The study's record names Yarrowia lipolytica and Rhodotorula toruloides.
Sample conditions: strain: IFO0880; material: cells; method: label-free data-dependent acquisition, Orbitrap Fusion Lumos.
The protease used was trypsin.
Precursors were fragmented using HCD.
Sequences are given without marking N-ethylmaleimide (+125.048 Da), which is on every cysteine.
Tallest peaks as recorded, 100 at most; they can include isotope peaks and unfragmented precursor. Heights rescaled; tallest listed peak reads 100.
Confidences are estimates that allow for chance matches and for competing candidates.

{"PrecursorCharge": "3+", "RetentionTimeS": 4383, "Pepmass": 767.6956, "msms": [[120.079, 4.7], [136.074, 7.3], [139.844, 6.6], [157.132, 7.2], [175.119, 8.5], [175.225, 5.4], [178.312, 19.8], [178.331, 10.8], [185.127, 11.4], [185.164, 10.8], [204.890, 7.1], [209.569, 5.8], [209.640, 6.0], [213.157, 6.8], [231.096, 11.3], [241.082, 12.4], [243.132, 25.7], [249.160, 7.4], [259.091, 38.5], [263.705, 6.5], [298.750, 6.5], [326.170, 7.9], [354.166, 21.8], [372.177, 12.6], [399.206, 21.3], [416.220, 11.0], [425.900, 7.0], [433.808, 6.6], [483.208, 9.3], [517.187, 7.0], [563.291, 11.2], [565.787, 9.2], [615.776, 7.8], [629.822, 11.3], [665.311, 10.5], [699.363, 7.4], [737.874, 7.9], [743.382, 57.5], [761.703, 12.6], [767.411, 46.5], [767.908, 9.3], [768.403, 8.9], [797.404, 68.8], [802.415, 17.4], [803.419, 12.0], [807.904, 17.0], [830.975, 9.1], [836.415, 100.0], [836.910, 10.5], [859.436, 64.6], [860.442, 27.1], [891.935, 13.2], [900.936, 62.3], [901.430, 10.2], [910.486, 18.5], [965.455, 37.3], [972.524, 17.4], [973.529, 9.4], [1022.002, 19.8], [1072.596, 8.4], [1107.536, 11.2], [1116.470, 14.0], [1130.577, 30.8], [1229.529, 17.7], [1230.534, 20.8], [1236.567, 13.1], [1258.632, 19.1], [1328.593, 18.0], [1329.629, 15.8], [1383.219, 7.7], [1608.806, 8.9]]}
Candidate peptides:
1) EELEEGEGGLQGYLPHFGPSR	confident
Modifications: none
Elemental formula: C101H149N27O35
Calculated monoisotopic mass: 2300.0709 Da
Precursor error: -2.6 ppm
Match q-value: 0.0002
Protein: chitin synthase (FGENESH: predicted gene_1.126, A0A0K3C723)
Organism: Rhodotorula toruloides
Neutral mass: 2300.065 Da
Order not shown by the fragments: G8-L10, G12-Y13, P15-H16, G18-S20
Annotated peaks: F immonium at 120.08 | Y immonium at 136.07 | y1 at 175.12 | a2 at 231.10 | b2-H2O at 241.08 | internal-EL at 243.13 | b2 at 259.09 | b3-H2O at 354.17 | b3 at 372.18 | y7 2+ at 399.21 | y4 at 416.22 | b4-H2O at 483.21 | y5 at 563.29 | y10 2+ at 565.79 | y11 2+ at 629.82 | y14 2+ at 743.38 | precursor-H2O 3+ at 761.70 | y7 at 797.40 | y15 2+ at 807.90 | y16 2+ at 836.42 | y16 2+ 13C at 836.91 | y17-H2O 2+ at 891.94 | y17 2+ at 900.94 | y8 at 910.49 | y18 2+ at 965.46 | y19 2+ at 1022.00 | y10 at 1130.58 | y11 at 1258.63